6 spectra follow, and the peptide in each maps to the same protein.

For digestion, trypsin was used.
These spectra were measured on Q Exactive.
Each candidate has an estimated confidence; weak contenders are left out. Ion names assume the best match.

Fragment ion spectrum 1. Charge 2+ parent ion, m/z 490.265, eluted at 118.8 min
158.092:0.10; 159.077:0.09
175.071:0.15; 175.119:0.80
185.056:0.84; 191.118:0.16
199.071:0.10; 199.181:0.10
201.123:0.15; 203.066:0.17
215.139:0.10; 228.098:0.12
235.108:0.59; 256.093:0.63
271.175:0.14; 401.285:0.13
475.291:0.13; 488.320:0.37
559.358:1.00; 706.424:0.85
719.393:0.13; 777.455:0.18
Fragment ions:
y1+	175.119
y3+	401.285
y4+	488.320
y5+	559.358
y6+	706.424
y7+	777.455
b2+	203.066
y1-NH3+	158.092
y2-NH3+	271.175
b2-H2O+	185.056
b3-H2O+	256.093
a2+	175.071
int. SA	159.077
int. SL	201.123
Possible peptides:
- DSAFASLLR 0.99

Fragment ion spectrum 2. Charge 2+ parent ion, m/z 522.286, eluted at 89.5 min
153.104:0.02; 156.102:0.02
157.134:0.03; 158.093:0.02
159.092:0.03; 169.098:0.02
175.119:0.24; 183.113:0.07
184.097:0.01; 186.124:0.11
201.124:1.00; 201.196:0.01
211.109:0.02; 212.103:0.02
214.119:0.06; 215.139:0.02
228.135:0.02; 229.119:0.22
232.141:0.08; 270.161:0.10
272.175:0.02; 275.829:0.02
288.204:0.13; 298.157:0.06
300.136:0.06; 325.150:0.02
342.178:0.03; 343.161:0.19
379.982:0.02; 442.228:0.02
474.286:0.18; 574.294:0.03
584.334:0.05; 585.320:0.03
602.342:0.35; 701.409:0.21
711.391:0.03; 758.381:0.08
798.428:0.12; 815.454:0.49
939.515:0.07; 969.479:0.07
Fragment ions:
y1+	175.119
y2+	288.204
y3+	474.286
y4+	602.342
y5+	701.409
y6+	815.454
b2+	229.119
b3+	343.161
b4+	442.228
y1-NH3+	158.093
y4-H2O+	584.334
y4-NH3+	585.320
y6-NH3+	798.428
b2-H2O+	211.109
b3-H2O+	325.150
a2+	201.124
int. NV-CO	186.124
int. NV	214.119
int. LN	228.135
int. NVQ	342.178
immonium W	159.092
Possible peptides:
- DLNVQWLR 0.99

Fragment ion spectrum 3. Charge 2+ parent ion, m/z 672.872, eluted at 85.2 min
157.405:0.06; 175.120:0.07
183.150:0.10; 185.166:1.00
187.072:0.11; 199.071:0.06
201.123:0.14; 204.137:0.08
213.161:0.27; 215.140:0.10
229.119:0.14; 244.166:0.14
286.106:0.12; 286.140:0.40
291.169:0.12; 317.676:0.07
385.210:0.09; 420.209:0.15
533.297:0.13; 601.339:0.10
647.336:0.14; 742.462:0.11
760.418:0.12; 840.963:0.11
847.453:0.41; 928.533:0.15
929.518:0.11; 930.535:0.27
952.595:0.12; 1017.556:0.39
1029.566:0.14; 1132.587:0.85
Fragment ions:
y2+	204.137
y3+	291.169
y4+	420.209
y5+	533.297
y6+	647.336
y7+	760.418
y8+	847.453
y10+	1017.556
y11+	1132.587
b2+	213.161
b4+	385.210
a2+	185.166
int. LS	201.123
int. LD	229.119
int. LDG	286.140
Possible peptides:
- VLDGLSLNIESGK 0.99

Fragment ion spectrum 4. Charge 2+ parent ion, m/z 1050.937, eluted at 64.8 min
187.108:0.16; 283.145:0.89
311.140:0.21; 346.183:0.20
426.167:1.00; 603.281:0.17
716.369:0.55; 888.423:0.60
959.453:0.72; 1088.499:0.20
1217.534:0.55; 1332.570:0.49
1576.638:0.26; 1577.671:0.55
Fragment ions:
y3+	346.183
y5+	603.281
y6+	716.369
y8+	888.423
y9+	959.453
y10+	1088.499
y11+	1217.534
y12+	1332.570
y14+	1576.638
b2+	311.140
b3+	426.167
a2+	283.145
Possible peptides:
- FYDVDEDEEAGDIEQGNR 0.99

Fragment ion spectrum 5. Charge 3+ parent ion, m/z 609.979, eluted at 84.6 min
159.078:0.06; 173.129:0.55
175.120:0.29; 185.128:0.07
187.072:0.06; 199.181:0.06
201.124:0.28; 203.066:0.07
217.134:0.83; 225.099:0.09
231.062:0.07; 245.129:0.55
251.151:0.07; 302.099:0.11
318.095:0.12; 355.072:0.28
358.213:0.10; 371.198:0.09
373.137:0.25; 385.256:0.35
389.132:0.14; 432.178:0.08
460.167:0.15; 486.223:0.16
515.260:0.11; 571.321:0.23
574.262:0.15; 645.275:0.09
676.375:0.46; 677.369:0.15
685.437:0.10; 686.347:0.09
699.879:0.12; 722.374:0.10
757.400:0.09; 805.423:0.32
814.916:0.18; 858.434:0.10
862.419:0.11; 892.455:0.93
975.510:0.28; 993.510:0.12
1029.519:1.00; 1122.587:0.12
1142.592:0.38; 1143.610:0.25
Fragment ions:
y1+	175.120
y3+	385.256
y5+	571.321
y7+	805.423
y8+	892.455
y9+	1029.519
y9++	515.260
y10+	1142.592
b2+	201.124
a2+	173.129
int. DA-CO	159.078
int. AL	185.128
int. DA	187.072
int. SD	203.066
int. HS	225.099
int. DD	231.062
int. IH	251.151
int. DDA	302.099
int. SDD	318.095
int. DDAA	373.137
int. SDDA	389.132
Possible peptides:
- LSDDAALIHSFSGEPIR 0.99

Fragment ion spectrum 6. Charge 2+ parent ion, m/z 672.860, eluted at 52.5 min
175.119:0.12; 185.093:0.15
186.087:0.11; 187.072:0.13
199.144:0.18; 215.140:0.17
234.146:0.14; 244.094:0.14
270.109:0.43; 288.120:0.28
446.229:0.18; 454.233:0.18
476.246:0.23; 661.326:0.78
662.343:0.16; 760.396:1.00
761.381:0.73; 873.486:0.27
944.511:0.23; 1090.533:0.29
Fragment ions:
y5+	476.246
y7+	661.326
y8+	760.396
y9+	873.486
y10+	944.511
b2+	187.072
b3+	288.120
b3-H2O+	270.109
b5-H2O+	454.233
int. GQ	186.087
int. TL	215.140
Possible peptides:
- GETLAIVGQSGQGK 0.99

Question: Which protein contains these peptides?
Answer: ABC transporter (THAPSDRAFT_22526, B8C1N1, Thalassiosira pseudonana).

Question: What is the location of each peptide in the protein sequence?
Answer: VLDGLSLNIESGK (466-478), FYDVDEDEEAGDIEQGNR (500-517), DLNVQWLR (530-537), GETLAIVGQSGQGK (783-796), DSAFASLLR (1155-1163), LSDDAALIHSFSGEPIR (1181-1197).

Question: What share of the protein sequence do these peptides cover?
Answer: Covered residues: 79/1409 (6%).